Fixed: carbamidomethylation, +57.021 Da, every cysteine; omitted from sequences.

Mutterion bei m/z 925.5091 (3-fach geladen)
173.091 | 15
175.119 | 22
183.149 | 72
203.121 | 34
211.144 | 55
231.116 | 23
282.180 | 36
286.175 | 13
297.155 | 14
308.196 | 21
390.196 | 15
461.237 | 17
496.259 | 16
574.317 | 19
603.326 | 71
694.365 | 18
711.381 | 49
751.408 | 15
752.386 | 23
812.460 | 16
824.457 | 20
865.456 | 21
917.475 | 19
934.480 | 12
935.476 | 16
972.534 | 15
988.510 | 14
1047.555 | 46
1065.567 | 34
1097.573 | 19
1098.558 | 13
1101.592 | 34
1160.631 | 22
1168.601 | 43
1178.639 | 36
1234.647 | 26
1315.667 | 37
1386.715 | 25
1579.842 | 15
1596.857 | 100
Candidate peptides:
* LPPLMAQNLSIPLAFACLLHLANEK | almost certain, 98%
Modified residues: only the fixed ones
Molecular formula: C127H208N32O33S2
Monoisotopic mass: 2773.5023 Da
Precursor mass error: +1.1 ppm
Backbone bonds with an ion: 15 of 24
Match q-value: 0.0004
Source protein: Condensin complex subunit 2 (Ncaph, A0A9J7JTW2)
Location: 691-715
Protein's organism: Cricetulus griseus
Measured neutral mass: 2773.505 Da
Order not shown by the fragments: L1-P2, L4-Q7, L9-S10, P12-L13, C17-L18, N23-K25
Assignments:
- 390.196: y3
- 461.237: y4
- 574.317: y5
- 711.381: y6
- 824.457: y7
- 1097.573: y9
- 1168.601: y10
- 1315.667: y11
- 1386.715: y12
- 1596.857: y14
- 211.144: b2
- 308.196: b3
- 751.408: b7
- 865.456: b8
- 1065.567: b10
- 1178.639: b11
- 694.365: y6-NH3
- 1579.842: y14-NH3
- 1047.555: b10-H2O
- 1160.631: b11-H2O
- 183.149: a2
- 282.180: internal PLA

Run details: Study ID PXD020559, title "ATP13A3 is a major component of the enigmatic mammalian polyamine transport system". The biological material was derived from Cricetulus griseus. Sample conditions: strain: CHO cells; material: cells; extract: membrane fraction. Protein digestion was performed with trypsin. Mass spectrometer used: Q Exactive HF. Processing: isotope clusters collapsed and converted to charge 1; other peaks left as measured.